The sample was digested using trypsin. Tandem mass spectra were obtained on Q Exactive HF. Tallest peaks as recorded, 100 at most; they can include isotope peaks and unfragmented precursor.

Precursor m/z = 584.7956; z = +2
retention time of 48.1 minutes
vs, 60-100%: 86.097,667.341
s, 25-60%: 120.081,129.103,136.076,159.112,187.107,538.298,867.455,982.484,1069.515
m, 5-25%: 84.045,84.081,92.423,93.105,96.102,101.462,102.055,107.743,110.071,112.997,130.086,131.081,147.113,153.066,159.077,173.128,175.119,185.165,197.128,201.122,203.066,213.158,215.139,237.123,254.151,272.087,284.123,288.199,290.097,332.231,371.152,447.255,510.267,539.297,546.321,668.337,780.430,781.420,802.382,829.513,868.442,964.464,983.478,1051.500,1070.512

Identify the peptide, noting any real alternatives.
VSDSIESYIR
Confidence in the match: near certain

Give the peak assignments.
m/z 84.045: imm(E-H2O)
m/z 86.097: imm(L/I)
m/z 102.055: imm(E)
m/z 136.076: imm(Y)
m/z 159.112: a2
m/z 173.128: internal SI-CO
m/z 175.119: y1
m/z 187.107: b2
m/z 201.122: internal SI
m/z 203.066: internal SD
m/z 272.087: internal SDS-H2O
m/z 284.123: b3-H2O
m/z 290.097: internal SDS
m/z 371.152: b4-H2O
m/z 538.298: y4
m/z 539.297: y4 iso1
m/z 667.341: y5
m/z 780.430: y6
m/z 867.455: y7
m/z 964.464: y8-H2O
m/z 982.484: y8
m/z 983.478: y8 iso1
m/z 1051.500: y9-H2O
m/z 1069.515: y9
m/z 1070.512: y9 iso1

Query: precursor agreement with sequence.
The expected m/z is 584.7959, making the error -0.4 ppm.

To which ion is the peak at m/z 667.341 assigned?
You are looking at y5 at m/z 667.341, which corresponds to the last 5 residues (ESYIR), charge 1+.

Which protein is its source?
Clathrin heavy chain (ASPBRDRAFT_75887, A0A1L9UI58), residues 1126 to 1135.